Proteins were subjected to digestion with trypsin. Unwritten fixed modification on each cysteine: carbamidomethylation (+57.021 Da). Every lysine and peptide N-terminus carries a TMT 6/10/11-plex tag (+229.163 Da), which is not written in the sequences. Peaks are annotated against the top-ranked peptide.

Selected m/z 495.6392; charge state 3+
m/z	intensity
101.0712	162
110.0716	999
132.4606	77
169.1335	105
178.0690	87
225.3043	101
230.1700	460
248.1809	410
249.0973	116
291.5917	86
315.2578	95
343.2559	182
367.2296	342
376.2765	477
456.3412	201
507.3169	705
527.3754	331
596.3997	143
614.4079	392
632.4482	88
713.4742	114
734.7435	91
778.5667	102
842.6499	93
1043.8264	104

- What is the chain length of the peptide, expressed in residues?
  It has 9 residues.

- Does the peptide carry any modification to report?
  No, nothing to report.

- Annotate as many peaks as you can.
  376.2765 -> y1 +K, 507.3169 -> y2 +M, 343.2559 -> b1 +I, 456.3412 -> b2 +L, 527.3754 -> b3 +A, 614.4079 -> b4 +S, 713.4742 -> b5 +V, 596.3997 -> b4-H2O, 315.2578 -> a1, 101.0712 -> imm Q, 110.0716 -> imm H, 230.1700 -> whole tag

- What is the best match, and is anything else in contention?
  ILASVQHMK
Confidence: almost certain, 99%

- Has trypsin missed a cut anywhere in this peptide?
  None present.

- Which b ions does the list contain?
  b1, b2, b3, b4 and b5.